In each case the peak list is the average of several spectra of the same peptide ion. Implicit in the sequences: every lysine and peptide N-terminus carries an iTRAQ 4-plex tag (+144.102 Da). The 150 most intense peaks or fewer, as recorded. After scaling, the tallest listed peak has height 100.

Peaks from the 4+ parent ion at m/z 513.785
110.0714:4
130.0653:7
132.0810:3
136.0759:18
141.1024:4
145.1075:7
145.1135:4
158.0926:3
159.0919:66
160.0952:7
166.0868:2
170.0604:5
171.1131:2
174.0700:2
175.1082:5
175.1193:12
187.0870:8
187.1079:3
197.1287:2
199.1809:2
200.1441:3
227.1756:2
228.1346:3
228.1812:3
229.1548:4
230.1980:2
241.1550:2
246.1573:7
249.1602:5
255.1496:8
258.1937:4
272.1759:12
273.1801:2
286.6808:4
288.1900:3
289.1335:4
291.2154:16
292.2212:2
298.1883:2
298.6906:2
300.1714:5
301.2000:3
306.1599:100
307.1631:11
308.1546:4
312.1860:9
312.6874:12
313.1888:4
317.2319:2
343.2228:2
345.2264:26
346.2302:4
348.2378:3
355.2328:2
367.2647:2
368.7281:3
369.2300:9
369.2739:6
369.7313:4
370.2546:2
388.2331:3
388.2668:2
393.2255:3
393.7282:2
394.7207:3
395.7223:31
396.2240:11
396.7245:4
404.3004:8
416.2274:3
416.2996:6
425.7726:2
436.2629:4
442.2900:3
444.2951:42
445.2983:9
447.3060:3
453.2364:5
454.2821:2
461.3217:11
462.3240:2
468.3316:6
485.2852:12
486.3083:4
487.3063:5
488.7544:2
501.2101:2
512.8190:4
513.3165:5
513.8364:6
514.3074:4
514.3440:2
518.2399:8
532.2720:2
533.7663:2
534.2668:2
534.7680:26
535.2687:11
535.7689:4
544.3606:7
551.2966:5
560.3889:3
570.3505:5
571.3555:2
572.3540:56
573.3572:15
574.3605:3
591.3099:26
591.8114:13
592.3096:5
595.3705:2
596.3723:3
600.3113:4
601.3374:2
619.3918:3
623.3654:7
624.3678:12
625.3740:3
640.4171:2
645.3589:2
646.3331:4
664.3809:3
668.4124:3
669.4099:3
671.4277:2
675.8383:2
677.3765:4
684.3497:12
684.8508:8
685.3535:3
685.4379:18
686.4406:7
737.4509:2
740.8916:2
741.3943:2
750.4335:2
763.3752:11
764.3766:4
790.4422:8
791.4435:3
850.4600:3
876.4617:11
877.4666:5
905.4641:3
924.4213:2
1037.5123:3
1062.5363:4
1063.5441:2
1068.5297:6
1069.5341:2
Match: TVVQIWLYDKPDMR
Assignment confidence: confident
Lower-ranked matches: -
Mods: only the fixed ones | Formula: C89[13C]6H150N22[15N]2O24S
Peak labels: 175.1193 [y1], 306.1599 [y2], 518.2399 [y4], 790.4422 [y5], 395.7223 [y5++], 905.4641 [y6], 453.2364 [y6++], 1068.5297 [y7], 534.7680 [y7++], 591.3099 [y8++], 684.3497 [y9++], 740.8916 [y10++], 246.1573 [b1], 345.2264 [b2], 444.2951 [b3], 572.3540 [b4], 685.4379 [b5], 158.0926 [y1-NH3], 289.1335 [y2-NH3], 501.2101 [y4-NH3], 675.8383 [y9-NH3++], 668.4124 [b5-NH3], 317.2319 [a2], 416.2996 [a3], 544.3606 [a4], 200.1441 [internal VQ-CO], 228.1346 [internal VQ], 272.1759 [internal IW-CO], 300.1714 [internal IW], 370.2546 [internal KP], 388.2331 [internal DK], 485.2852 [internal DKP], 551.2966 [internal YDK], 600.3113 [internal DKPD], 664.3809 [internal LYDK], 136.0759 [imm(Y)], 159.0919 [imm(W)], 145.1075 [cleaved tag], 160.0952 [imm(W) isotope], 273.1801 [internal IW-CO isotope], 307.1631 [y2 isotope], 346.2302 [b2 isotope], 396.2240 [y5++ isotope], 396.7245 [y5++ 2nd isotope], 445.2983 [b3 isotope], 535.2687 [y7++ isotope], 535.7689 [y7++ 2nd isotope], 573.3572 [b4 isotope], 574.3605 [b4 2nd isotope], 591.8114 [y8++ isotope], 592.3096 [y8++ 2nd isotope], 684.8508 [y9++ isotope], 685.3535 [y9++ 2nd isotope], 686.4406 [b5 isotope], 741.3943 [y10++ isotope], 791.4435 [y5 isotope], 1069.5341 [y7 isotope]

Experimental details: Taxonomy: Plasmodium falciparum. The fragmentation method was HCD.